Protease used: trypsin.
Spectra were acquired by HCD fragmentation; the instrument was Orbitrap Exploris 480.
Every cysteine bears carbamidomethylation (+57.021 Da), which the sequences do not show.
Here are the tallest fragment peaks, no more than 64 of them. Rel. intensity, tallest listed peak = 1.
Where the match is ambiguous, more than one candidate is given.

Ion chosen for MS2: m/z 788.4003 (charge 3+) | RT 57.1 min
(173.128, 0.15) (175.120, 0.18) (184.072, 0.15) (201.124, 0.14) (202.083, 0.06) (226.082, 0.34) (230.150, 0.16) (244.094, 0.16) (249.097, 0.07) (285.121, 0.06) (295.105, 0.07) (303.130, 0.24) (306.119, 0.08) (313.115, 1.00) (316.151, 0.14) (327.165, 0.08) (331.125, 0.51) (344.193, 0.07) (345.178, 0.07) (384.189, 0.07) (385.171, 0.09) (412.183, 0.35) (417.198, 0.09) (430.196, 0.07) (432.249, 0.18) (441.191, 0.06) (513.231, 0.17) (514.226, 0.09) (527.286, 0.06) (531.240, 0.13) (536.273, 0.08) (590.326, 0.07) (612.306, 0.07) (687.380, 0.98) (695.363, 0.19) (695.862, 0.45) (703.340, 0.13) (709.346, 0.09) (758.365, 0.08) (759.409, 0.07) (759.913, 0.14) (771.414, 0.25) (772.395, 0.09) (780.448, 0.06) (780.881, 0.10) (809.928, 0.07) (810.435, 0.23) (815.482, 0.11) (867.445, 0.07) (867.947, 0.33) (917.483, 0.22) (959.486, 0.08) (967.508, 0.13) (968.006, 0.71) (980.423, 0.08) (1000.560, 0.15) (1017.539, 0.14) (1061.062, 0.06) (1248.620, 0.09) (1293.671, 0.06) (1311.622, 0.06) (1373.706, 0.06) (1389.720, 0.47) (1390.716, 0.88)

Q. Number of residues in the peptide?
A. 22 amino acid residues.

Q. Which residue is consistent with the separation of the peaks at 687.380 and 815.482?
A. Taking the difference yields 128.102, in agreement with lysine (K), residue mass 128.095.

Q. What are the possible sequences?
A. (ac)-SNSVTVDTKPYEGQKPGTSGLR
Posterior probability: 99%

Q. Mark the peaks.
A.
ion	m/z
int VT-CO	173.13
y1	175.12
int NS-H2O	184.07
int VT	201.12
int NS	202.08
b2-H2O	226.08
int TK	230.15
b2	244.09
a3	303.13
b3-H2O	313.12
int TVD	316.15
int DTK-H2O	327.17
b3	331.13
y7^2	344.19
int DTK	345.18
b4-H2O	412.18
int TVDT	417.20
b4	430.20
y4	432.25
b5-H2O	513.23
b5	531.24
b10^2	536.27
y6	590.33
b6-H2O	612.31
y7	687.38
y13^2	695.36
int PYEGQK	703.34
y14^2	759.41
y15^2	809.93
y8	815.48
y16^2	867.45
y18^2	967.51
y10	1000.56
y13	1389.72

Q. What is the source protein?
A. phosphoglucomutase (alpha-D-glucose-1,6-bisphosphate-dependent) (A0A8R2ANZ7), residues 2 to 23.

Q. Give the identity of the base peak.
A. At m/z 313.115: b3-H2O, corresponding to the first 3 residues (SNS), charge 1+ after loss of water.